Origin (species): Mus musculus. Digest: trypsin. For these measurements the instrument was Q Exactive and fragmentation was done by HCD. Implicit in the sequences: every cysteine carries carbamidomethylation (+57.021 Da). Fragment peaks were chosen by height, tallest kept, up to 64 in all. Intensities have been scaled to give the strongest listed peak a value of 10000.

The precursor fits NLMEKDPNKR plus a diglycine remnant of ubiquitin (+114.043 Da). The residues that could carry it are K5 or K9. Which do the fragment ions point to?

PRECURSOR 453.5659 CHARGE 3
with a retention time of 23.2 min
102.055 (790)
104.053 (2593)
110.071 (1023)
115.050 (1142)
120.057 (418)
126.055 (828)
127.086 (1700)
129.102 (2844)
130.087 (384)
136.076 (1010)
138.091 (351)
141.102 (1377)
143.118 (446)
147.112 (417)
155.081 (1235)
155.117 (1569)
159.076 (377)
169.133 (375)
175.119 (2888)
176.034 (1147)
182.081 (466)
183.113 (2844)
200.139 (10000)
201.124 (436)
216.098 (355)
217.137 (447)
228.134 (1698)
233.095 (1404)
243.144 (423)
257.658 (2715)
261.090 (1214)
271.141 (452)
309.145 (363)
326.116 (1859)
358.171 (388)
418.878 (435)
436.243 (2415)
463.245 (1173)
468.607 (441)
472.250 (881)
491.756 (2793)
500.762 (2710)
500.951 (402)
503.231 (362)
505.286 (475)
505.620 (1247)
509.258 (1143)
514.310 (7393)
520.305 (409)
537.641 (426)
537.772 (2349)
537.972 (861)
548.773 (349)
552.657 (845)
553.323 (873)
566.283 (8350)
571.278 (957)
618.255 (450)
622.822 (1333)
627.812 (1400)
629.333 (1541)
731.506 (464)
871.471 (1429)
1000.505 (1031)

The answer is K5, corresponding to NLMEK(+114.04)DPNKR. ion(s): y4^2+ at 257.658, y4 at 514.310 and y5 at 629.333 | fits: K5 | does not fit: K9.

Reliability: firm, 99%
Fragment assignments: a2 = 200.139; y8^2+ = 566.283; y4 = 514.310; y1 = 175.119; y7-H2O^2+ = 491.756; y4^2+ = 257.658; y7^2+ = 500.762; imm. M = 104.053; y6^2+ = 436.243; b2 = 228.134; y5 = 629.333; y6 = 871.471; ME-CO internal = 233.095; y9^2+ = 622.822; ME internal = 261.090; y7 = 1000.505; imm. E = 102.055; MEK(+114.04)D internal = 618.255; NK internal = 243.144; K(+114.04)D internal = 358.171; MEK(+114.04) internal = 503.231